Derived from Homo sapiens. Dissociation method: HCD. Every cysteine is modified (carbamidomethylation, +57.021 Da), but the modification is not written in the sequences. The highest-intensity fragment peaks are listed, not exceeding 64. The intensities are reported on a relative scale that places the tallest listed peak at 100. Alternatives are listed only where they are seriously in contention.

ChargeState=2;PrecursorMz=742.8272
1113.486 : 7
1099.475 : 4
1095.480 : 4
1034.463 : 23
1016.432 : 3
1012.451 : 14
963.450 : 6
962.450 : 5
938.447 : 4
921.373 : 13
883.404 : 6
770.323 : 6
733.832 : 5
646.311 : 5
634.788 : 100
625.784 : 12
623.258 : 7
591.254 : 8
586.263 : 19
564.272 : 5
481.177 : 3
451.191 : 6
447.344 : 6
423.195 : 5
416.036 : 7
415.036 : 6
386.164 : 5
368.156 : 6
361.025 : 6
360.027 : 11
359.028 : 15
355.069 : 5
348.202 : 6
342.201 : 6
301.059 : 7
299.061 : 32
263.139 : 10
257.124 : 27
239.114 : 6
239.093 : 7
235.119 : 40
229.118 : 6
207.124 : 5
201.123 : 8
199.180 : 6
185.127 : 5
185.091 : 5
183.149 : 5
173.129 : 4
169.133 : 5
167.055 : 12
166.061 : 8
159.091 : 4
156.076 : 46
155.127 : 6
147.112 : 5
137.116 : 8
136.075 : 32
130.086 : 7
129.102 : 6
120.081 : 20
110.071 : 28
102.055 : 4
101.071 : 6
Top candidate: TDPHLCDFLETH (99%)
Mods: only the fixed ones
Formula: C64H93N17O22S
Share of listed intensity explained: 57%
Bonds covered: 8 of 11
Taxon: Homo sapiens
Measured neutral mass: 1483.640 Da
Fragment assignments:
y10++ 634.788
y1 156.076
PH internal 235.119
immonium H 110.071
y2 257.124
y8 1034.463
immonium F 120.081
y9++ 586.263
y7 921.373
y10-H2O++ 625.784
PHLCD internal 623.258
y2-H2O 239.114
b4 451.191
y3-H2O 368.156
PHL internal 348.202
PHLCDF internal 770.323
a4 423.195
PH-CO internal 207.124
y5 646.311
b5 564.272
y3 386.164
p-H2O++ 733.832
immonium E 102.055
b9 1099.475
y8-H2O 1016.432